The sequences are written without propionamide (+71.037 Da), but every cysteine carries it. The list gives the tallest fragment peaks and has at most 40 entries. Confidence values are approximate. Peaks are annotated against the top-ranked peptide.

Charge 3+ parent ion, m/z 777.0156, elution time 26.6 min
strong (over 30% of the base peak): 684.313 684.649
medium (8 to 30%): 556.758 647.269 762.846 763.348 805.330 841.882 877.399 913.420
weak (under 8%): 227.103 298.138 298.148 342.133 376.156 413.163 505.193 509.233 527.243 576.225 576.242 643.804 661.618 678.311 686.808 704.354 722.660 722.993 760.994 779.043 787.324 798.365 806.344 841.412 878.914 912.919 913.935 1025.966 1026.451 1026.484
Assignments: y7 at 704.354 | y8 at 841.412 | y10^2 at 556.758 | y15^2 at 762.846 | y16^2 at 798.365 | y17^2 at 841.882 | y18^2 at 877.399 | y19^2 at 912.919 | y21^2 at 1025.966 | y21^3 at 684.313 | b3 at 376.156 | b4 at 505.193 | b5 at 576.225 | b6 at 647.269 | b8 at 805.330 | b8-H2O at 787.324 | PEA internal at 298.138 | DPEA internal at 413.163 | PEAASA internal at 527.243 | y21^3+i at 684.649 | y15^2+i at 763.348 | y19^2+i at 913.420
Peptide: YDPEAASAPGSGNPCHEASAAQK, probable
Calculated monoisotopic mass: 2328.0077 Da
Mass error: +7.4 ppm
Cleavages seen: 10 of 22
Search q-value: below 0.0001
From protein: Dermcidin (DCD, P81605)
Position in protein: 20-42
Taxon: Homo sapiens
Observed mass: 2328.025 Da
Termini: one end was not made by the enzyme
Residues whose order the peaks leave open: Y1-D2, P9-N13, P14-C15, E17-K23

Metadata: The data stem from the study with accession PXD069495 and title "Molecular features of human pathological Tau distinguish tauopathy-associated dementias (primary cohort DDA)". Biological source: Homo sapiens. Conditions of this sample: material: cerebral cortex; clinical group: chronic traumatic encephalopathy; extract: sarkosyl-insoluble fraction. Protein digestion was performed with trypsin. Note that the instrument was timsTOF Pro.